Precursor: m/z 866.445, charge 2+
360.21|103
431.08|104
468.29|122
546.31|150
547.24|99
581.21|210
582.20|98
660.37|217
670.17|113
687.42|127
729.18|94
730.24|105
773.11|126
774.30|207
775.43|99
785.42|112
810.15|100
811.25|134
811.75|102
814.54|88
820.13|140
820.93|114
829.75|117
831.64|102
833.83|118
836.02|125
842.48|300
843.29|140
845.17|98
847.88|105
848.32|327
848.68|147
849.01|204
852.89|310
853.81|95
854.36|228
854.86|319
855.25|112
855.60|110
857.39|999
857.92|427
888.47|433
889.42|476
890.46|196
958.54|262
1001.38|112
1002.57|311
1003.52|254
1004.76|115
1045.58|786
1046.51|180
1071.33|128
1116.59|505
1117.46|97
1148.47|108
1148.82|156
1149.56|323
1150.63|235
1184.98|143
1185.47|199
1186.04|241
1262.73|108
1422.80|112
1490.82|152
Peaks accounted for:
814.54 y6
958.54 y8
1045.58 y9
1116.59 y10
1490.82 y14
687.42 b7
774.30 b8
1422.80 b14
857.39 precursor-H2O++
775.43 b8 M+1
1046.51 y9 M+1
1117.46 y10 M+1
Peptide call: QLSSSLASSGYDLIYK, 0.90
Formula: C77H122N18O27
Bond coverage: 6 of 15
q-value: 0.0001
Observed mass: 1730.875 Da
Residues the ladder does not order: Q1-L2, S3-L6, S9-G10, Y11-I14, Y15-K16

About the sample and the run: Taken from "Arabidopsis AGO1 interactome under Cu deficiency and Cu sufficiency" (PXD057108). Sample species: Arabidopsis thaliana. Enzymatic digestion was performed using trypsin. The peptide ions were fragmented by CID; the mass spectrometer was Orbitrap Fusion. Fragment m/z values are accurate only to about 0.5.